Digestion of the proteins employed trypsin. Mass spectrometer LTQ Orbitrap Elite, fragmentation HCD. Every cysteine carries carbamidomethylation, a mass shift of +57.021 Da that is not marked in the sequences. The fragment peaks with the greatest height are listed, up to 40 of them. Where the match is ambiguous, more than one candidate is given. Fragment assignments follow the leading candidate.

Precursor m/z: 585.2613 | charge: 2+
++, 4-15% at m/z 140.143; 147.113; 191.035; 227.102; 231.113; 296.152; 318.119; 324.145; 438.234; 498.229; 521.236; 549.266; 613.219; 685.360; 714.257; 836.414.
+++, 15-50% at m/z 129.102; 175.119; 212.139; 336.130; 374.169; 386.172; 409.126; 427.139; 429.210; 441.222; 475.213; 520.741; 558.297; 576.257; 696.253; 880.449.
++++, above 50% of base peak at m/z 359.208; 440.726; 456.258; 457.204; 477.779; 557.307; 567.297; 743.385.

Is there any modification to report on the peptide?
No, none to report.

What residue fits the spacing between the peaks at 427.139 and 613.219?
Difference 186.080, in line with tryptophan (W) (residue mass 186.079).

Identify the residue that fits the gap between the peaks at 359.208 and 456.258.
Subtraction gives 97.050, which matches the residue mass of proline (P) (97.053).

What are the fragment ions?
m/z 175.12: y1 +R
m/z 359.21: y3 +PS
m/z 456.26: y4 +P
m/z 557.31: y5 +T
m/z 743.39: y6 +W
m/z 880.45: y7 +H
m/z 440.73: y7++
m/z 520.74: y8++ +C
m/z 427.14: b3 +ECH
m/z 613.22: b4 +W
m/z 409.13: b3-H2O
m/z 696.25: b5-H2O
m/z 576.26: precursor-H2O++
m/z 296.15: int. HW-CO
m/z 324.15: int. HW

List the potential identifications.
{"ECHWTPPSR": 0.99}

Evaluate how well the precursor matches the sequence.
Calc. m/z 585.2615, error -0.3 ppm.

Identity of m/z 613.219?
m/z 613.219 represents b4, namely the first 4 residues (ECHW), charge 1+.

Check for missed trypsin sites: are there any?
No.

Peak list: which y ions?
y1, y3, y4, y5, y6, y7 and y8.